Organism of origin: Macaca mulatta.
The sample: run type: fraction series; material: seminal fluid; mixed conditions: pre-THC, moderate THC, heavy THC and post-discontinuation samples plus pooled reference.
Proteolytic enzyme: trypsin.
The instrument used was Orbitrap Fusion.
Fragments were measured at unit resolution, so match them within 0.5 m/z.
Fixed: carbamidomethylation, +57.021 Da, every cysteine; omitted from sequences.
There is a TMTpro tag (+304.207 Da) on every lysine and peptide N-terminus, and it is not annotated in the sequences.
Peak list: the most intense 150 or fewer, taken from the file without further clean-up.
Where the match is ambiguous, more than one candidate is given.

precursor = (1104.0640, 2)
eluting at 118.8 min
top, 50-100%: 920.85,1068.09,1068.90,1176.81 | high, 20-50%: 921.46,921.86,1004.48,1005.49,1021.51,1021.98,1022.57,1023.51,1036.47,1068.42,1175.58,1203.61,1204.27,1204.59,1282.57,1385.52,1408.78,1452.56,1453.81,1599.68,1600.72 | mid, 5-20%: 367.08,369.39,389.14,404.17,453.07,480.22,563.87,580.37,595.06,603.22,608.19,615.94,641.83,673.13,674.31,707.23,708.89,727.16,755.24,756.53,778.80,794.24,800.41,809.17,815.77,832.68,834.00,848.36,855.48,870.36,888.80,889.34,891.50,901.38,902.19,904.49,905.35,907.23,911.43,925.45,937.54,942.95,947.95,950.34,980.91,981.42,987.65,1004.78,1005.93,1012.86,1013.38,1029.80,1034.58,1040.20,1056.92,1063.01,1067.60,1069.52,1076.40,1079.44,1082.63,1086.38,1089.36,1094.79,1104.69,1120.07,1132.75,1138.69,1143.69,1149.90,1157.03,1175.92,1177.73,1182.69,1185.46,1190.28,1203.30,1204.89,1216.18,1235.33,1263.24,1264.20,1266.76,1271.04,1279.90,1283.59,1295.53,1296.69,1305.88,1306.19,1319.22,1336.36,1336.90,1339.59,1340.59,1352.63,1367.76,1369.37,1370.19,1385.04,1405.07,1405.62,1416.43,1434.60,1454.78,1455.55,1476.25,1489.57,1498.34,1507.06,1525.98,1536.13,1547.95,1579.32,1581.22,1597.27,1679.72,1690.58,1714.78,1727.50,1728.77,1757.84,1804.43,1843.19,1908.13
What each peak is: 367.08 y3, 480.22 y4, 608.19 y5, 755.24 y6, 925.45 y8, 1203.61 y10, 1690.58 y15, 404.17 b1, 891.50 b6, 1004.48 b7, 1282.57 b9, 1339.59 b10, 1452.56 b11, 1599.68 b12, 1185.46 y10-H2O, 1434.60 b11-H2O, 1283.59 b9 isotope, 1340.59 b10 isotope, 1600.72 b12 isotope
Interpretation: VLDDGSIDYGIFQINSF 90%
Elemental formula: C95[13C]7H152N20[15N]2O32
Calculated monoisotopic mass: 2206.1119 Da
Intensity explained: 16%
Bond coverage: 10 of 16